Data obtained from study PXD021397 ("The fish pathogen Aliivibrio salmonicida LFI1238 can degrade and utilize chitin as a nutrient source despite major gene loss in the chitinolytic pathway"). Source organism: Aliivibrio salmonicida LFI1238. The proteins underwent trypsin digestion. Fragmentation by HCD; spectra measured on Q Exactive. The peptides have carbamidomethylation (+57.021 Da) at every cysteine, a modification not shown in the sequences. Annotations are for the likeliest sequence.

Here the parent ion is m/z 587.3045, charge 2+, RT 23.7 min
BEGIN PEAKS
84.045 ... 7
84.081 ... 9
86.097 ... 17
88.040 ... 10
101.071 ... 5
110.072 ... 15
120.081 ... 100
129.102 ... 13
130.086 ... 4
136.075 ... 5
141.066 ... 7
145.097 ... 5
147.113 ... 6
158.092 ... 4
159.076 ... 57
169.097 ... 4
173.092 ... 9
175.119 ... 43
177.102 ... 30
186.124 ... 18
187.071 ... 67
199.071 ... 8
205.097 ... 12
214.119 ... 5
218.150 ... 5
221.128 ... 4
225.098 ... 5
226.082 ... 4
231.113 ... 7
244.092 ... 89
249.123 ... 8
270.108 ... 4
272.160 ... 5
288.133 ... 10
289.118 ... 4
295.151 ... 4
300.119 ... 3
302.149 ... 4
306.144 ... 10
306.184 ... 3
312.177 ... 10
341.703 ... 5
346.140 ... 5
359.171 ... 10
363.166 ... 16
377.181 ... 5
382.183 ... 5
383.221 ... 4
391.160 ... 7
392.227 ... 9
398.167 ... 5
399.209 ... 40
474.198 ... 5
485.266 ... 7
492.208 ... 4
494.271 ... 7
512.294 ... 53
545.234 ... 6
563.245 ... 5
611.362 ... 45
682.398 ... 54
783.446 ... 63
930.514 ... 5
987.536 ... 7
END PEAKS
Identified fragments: [(120.08, "immonium F"), (244.09, "b(3)"), (187.07, "b(2)"), (783.45, "y(7)"), (159.08, "a(2)"), (682.40, "y(6)"), (512.29, "y(4)"), (611.36, "y(5)"), (175.12, "y(1)"), (399.21, "y(3)"), (177.10, "GF-CO internal"), (86.10, "immonium L/I"), (363.17, "a(4)"), (110.07, "immonium H"), (205.10, "GF internal"), (306.14, "GFT internal"), (288.13, "GFT-H2O internal"), (88.04, "a(1)"), (312.18, "y(2)"), (173.09, "TA internal"), (392.23, "y(7)^2+"), (249.12, "FT internal"), (391.16, "b(4)"), (987.54, "y(9)"), (485.27, "y(9)-H2O^2+"), (494.27, "y(9)^2+"), (231.11, "FT-H2O internal"), (545.23, "b(6)-H2O"), (145.10, "TA-CO internal"), (930.51, "y(8)"), (377.18, "AGFT internal"), (474.20, "b(5)-H2O"), (272.16, "TAV internal"), (225.10, "SH internal"), (563.25, "b(6)"), (382.18, "y(3)-NH3"), (341.70, "y(6)^2+"), (492.21, "b(5)"), (221.13, "FT-CO internal"), (383.22, "y(7)-H2O^2+"), (226.08, "b(3)-H2O"), (158.09, "y(1)-NH3"), (295.15, "y(2)-NH3"), (306.18, "y(5)^2+")]
Sequences that fit:
1. DAGFTAVISHR 0.99
Mods: none
Monoisotopic mass: 1172.5938 Da
Backbone bonds with an ion: 9 of 10
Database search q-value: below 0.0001
Order taken from the database: D1-A2